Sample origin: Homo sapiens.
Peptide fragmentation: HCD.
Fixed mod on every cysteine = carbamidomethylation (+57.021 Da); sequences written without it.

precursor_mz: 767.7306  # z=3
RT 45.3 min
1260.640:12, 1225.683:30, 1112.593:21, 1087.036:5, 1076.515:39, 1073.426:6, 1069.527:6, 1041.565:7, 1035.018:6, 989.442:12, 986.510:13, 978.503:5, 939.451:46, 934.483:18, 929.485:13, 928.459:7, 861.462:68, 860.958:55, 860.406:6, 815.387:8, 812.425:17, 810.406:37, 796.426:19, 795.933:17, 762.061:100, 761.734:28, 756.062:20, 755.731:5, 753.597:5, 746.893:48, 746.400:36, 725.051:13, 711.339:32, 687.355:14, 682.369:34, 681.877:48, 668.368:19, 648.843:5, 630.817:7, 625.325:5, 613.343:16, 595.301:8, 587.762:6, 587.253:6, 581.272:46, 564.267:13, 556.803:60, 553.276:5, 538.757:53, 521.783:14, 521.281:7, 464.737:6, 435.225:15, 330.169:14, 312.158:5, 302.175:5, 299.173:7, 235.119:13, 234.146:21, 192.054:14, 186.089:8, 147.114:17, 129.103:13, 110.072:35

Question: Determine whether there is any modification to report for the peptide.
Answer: Yes, it carries acetylation on the N-terminus.

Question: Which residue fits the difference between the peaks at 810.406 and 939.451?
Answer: With a residue mass of 129.043, glutamate (E) matches the gap of 129.045.

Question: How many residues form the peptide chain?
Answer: A total of 20 residues.

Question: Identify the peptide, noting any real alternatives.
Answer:
1. [+42.0106]-SSLNHPHIIAIHEVFENSSK [99%]

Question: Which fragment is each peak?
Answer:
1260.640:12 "y11+", 1225.683:30 "b11+", 1112.593:21 "b10+", 1087.036:5 "?", 1076.515:39 "y9+", 1073.426:6 "?", 1069.527:6 "b19-NH3++", 1041.565:7 "b9+", 1035.018:6 "?", 989.442:12 "?", 986.510:13 "y17++", 978.503:5 "?", 939.451:46 "y8+", 934.483:18 "?", 929.485:13 "y16++", 928.459:7 "b8+", 861.462:68 "y15++ isotope", 860.958:55 "y15++", 860.406:6 "?", 815.387:8 "b7+", 812.425:17 "y14++", 810.406:37 "y7+", 796.426:19 "?", 795.933:17 "b14++", 762.061:100 "prec-NH3+++", 761.734:28 "prec-H2O+++", 756.062:20 "?", 755.731:5 "?", 753.597:5 "?", 746.893:48 "?", 746.400:36 "b13++", 725.051:13 "?", 711.339:32 "y6+", 687.355:14 "y12++", 682.369:34 "?", 681.877:48 "b12++", 668.368:19 "?", 648.843:5 "?", 630.817:7 "y11++", 625.325:5 "?", 613.343:16 "b11++", 595.301:8 "y10++", 587.762:6 "?", 587.253:6 "?", 581.272:46 "b5+", 564.267:13 "y5+", 556.803:60 "b10++", 553.276:5 "a5+", 538.757:53 "y9++", 521.783:14 "?", 521.281:7 "b9++", 464.737:6 "b8++", 435.225:15 "y4+", 330.169:14 "b3+", 312.158:5 "b3-H2O+", 302.175:5 "a3+", 299.173:7 "?", 235.119:13 "int(HP)", 234.146:21 "y2+", 192.054:14 "?", 186.089:8 "?", 147.114:17 "y1+", 129.103:13 "y1-H2O+", 110.072:35 "immonium H"